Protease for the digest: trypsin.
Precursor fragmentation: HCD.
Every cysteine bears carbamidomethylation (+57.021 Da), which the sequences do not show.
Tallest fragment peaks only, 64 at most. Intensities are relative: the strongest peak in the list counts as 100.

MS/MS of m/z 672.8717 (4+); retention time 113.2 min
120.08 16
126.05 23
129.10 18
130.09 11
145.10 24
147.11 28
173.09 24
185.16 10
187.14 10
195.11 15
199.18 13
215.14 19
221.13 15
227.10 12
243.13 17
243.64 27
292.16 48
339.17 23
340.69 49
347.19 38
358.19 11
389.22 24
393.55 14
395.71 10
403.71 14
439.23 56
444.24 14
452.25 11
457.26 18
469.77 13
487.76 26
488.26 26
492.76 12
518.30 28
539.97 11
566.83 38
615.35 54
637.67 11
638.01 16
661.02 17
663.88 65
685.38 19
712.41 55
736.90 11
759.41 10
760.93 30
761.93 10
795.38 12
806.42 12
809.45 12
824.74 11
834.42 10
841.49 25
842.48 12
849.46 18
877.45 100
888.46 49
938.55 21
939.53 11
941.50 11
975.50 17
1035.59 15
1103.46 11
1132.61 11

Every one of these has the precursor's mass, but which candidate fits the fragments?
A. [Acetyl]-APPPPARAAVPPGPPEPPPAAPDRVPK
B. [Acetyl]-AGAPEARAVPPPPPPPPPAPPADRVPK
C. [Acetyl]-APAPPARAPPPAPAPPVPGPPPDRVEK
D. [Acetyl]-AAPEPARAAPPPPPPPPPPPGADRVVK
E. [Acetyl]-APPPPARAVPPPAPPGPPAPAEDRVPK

D fits best. Looking at matched b and y ions, we get 1 for A, 2 for B, 1 for C, 17 for D and 2 for E.

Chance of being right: 0.99
Fragment ions: 147.11 is y1+, 841.49 is y8+, 938.55 is y9+, 469.77 is y9++, 1035.59 is y10+, 518.30 is y10++, 566.83 is y11++, 615.35 is y12++, 663.88 is y13++, 712.41 is y14++, 760.93 is y15++, 539.97 is y16+++, 806.42 is b8+, 403.71 is b8++, 877.45 is b9+, 439.23 is b9++, 487.76 is b10++, 129.10 is y1-H2O+, 130.09 is y1-NH3+, 849.46 is a9+, 195.11 is internal-PP, 227.10 is internal-PE, 292.16 is internal-PPP, 389.22 is internal-PPPP, 488.26 is b10++ M+1